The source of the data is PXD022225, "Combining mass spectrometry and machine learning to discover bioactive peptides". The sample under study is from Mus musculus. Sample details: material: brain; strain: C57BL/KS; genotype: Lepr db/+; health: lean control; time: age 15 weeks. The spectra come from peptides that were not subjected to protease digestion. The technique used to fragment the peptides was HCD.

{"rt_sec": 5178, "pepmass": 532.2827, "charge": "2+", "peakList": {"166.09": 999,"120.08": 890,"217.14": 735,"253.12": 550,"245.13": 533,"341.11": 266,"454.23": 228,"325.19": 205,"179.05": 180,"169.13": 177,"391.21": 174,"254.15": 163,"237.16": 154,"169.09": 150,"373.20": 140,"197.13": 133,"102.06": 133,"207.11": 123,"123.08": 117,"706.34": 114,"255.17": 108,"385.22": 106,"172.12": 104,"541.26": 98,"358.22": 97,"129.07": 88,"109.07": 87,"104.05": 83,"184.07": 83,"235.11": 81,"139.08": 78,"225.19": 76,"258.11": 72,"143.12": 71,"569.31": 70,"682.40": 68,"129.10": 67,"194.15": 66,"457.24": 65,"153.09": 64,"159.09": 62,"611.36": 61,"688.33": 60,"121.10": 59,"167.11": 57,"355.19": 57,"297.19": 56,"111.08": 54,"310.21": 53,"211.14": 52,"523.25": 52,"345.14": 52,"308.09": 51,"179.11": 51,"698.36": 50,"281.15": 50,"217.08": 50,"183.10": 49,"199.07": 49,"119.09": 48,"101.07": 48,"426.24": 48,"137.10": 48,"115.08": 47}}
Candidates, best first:
* MILPVGAESF - 99%
Formula: C49H78N10O14S
Error: +8.3 ppm
Cleavages seen: 6 of 9
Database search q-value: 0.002
Protein match: Gamma-enolase (Eno2, P17183)
Position in protein: 169-178
Order taken from the database: M1-I2, P4-G6
Matched peaks: y1+ 166.09; y2+ 253.12; y7+ 706.34; b2+ 245.13; b3+ 358.22; b6+ 611.36; b7+ 682.40; y2-H2O+ 235.11; y7-H2O+ 688.33; a2+ 217.14; internal-GA-CO 101.07; internal-GA 129.07; internal-PV-CO 169.13; internal-PV 197.13; internal-ES-H2O 199.07; internal-LP 211.14; internal-ES 217.08; internal-PVG 254.15; internal-GAE 258.11; internal-LPV 310.21; internal-PVGA 325.19; internal-GAES 345.14; internal-PVGAE 454.23; internal-PVGAES 541.26; imm(E) 102.06; imm(M) 104.05; imm(F) 120.08